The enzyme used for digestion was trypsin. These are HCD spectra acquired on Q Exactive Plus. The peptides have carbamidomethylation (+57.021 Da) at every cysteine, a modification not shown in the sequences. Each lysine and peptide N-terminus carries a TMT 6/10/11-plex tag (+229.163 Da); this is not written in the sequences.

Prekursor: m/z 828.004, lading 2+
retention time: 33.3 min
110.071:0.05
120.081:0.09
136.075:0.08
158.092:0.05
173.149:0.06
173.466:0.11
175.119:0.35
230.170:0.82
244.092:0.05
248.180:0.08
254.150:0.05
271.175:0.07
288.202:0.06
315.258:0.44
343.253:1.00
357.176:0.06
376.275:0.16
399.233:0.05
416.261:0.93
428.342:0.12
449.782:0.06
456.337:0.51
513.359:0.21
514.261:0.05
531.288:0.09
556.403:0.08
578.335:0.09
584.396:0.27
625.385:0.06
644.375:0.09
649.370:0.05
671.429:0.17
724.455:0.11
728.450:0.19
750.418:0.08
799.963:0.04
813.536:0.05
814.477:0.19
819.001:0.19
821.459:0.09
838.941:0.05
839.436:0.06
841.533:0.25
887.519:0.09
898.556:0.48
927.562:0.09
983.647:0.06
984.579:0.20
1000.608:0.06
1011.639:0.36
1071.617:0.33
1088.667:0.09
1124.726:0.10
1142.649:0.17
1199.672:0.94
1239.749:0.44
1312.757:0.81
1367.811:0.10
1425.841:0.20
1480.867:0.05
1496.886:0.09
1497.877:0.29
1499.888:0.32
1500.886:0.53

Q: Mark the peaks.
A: y1 at 175.119, y2 at 288.202, y3 at 416.261, y4 at 531.288, y5 at 644.375, y7 at 814.477, y8 at 927.562, y9 at 984.579, y10 at 1071.617, y11 at 1142.649, y12 at 1199.672, y13 at 1312.757, b1 at 343.253, b2 at 456.337, b3 at 513.359, b4 at 584.396, b5 at 671.429, b6 at 728.450, b7 at 841.533, b8 at 898.556, b9 at 1011.639, b10 at 1124.726, b11 at 1239.749, b12 at 1367.811, y1-NH3 at 158.092, y2-NH3 at 271.175, y3-NH3 at 399.233, y4-NH3 at 514.261, a1 at 315.258, a2 at 428.342, a4 at 556.403, a7 at 813.536, a9 at 983.647, precursor-H2O++ at 819.001, internal DQ at 244.092, internal LDQ at 357.176, whole tag at 230.170

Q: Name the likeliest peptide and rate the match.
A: LIGASGLGILDQIR
Certainty: very high

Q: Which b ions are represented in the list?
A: b1, b2, b3, b4, b5, b6, b7, b8, b9, b10, b11 and b12.

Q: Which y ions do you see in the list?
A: y1, y2, y3, y4, y5, y7, y8, y9, y10, y11, y12 and y13.